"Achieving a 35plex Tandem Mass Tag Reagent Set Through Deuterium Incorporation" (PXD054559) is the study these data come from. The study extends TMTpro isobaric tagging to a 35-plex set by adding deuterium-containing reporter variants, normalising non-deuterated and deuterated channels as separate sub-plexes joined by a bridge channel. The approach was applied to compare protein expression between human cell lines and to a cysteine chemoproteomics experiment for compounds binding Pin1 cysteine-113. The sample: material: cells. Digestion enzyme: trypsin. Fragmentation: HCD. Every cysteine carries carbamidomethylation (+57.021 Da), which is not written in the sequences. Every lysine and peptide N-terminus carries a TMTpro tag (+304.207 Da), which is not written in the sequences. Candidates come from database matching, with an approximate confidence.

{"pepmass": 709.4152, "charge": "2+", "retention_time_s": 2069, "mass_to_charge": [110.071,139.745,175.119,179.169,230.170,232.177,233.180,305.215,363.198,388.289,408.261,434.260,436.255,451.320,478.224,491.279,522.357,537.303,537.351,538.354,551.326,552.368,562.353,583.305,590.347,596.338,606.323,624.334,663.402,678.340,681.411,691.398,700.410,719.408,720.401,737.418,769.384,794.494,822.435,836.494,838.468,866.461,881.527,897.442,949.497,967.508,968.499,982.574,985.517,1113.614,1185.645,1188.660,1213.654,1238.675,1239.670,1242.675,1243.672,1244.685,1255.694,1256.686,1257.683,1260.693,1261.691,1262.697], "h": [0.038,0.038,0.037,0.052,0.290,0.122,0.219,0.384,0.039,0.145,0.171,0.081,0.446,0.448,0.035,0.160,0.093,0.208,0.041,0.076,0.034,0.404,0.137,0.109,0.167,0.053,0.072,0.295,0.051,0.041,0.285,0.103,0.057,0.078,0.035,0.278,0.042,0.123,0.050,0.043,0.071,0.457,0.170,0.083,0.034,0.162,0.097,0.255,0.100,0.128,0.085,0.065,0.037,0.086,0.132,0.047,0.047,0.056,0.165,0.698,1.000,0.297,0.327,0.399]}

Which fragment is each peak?
451.320 = y1 | 552.368 = y2 | 681.411 = y3 | 794.494 = y4 | 881.527 = y5 | 982.574 = y6 | 436.255 = b1 | 537.303 = b2 | 624.334 = b3 | 737.418 = b4 | 866.461 = b5 | 967.508 = b6 | 663.402 = y3-H2O | 606.323 = b3-H2O | 719.408 = b4-H2O | 949.497 = b6-H2O | 408.261 = a1 | 596.338 = a3 | 838.468 = a5 | 700.410 = prec-H2O^2+ | 305.215 = intact tag

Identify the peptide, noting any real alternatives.
MTSLETK
Chance of being right: 0.99

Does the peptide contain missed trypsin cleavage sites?
Zero missed sites.

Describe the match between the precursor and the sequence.
By calculation the m/z is 709.4144, which means an error of +1.1 ppm.

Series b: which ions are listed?
b1, b2, b3, b4, b5 and b6.